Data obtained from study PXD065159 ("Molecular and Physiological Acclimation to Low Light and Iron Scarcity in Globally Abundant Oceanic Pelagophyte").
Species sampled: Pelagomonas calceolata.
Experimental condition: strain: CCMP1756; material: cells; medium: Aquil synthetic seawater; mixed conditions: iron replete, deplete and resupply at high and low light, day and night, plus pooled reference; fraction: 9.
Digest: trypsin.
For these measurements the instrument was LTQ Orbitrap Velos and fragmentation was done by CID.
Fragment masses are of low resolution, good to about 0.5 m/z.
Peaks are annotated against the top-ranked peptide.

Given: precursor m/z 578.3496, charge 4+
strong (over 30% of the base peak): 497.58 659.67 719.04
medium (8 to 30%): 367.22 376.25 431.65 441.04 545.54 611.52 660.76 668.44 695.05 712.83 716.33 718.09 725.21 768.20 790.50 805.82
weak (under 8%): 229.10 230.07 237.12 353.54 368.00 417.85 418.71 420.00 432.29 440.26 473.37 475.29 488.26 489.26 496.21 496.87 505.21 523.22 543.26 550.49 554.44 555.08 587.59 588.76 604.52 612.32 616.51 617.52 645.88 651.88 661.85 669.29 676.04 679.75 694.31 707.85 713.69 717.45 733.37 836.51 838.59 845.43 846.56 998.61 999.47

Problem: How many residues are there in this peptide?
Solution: Residues: 13.

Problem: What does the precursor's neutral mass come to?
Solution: Taking the proton mass 1.00728 off the m/z and then multiplying by 4 gives 2309.369 Da.

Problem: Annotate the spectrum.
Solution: 376.25 [y1 +K(tmt)], 441.04 [y3^2 +FK(tmt)], 497.58 [y4^2 +L], 611.52 [y6^2 +LD], 668.44 [y7^2 +N], 725.21 [y8^2 +L], 604.52 [b3 +(tmt)-ARF], 733.37 [b4 +E], 431.65 [b5^2 +E], 545.54 [b7^2 +LN], 659.67 [b9^2 +LD], 367.22 [b4^2 or y2^2]

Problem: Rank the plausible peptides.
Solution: {"(tmt)-ARFEELNLDLFK(tmt)K(tmt)": "99%"}